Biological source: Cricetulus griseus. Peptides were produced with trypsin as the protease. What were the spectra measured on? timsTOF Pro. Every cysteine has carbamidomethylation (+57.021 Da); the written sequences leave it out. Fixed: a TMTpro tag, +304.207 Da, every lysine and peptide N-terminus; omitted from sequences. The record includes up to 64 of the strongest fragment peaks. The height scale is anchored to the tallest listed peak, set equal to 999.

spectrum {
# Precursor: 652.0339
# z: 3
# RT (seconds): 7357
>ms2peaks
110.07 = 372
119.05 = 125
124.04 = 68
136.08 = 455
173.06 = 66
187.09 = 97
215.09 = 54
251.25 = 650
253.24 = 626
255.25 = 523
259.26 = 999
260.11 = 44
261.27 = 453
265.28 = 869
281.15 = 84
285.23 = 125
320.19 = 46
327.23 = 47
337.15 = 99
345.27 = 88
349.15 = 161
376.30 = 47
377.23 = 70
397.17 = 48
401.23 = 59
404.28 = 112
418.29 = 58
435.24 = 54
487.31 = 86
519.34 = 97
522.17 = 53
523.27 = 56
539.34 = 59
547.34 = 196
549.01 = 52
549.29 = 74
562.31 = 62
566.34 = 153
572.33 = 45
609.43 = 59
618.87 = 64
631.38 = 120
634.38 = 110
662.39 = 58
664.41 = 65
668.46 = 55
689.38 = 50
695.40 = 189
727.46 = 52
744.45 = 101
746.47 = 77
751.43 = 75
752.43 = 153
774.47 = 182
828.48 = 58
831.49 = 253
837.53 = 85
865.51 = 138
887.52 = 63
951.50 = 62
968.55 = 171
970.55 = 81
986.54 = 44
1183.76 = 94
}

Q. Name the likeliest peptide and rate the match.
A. LEINPDHSIIETLR (0.99)

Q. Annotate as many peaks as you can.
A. 110.07 imm. H, 418.29 b1+, 519.34 a2+, 547.34 b2+, 562.31 b7++, 631.38 y5+, 744.45 y6+, 746.47 a4+, 774.47 b4+, 831.49 y7+, 968.55 y8+, 986.54 b6+

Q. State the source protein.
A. Heat shock protein HSP 90-alpha (HSP90AA1, P46633), residues 635 to 648 (shared; other genes: 4).

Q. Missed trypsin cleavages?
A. No missed cleavages.

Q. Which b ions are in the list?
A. b1, b2, b4, b6 and b7.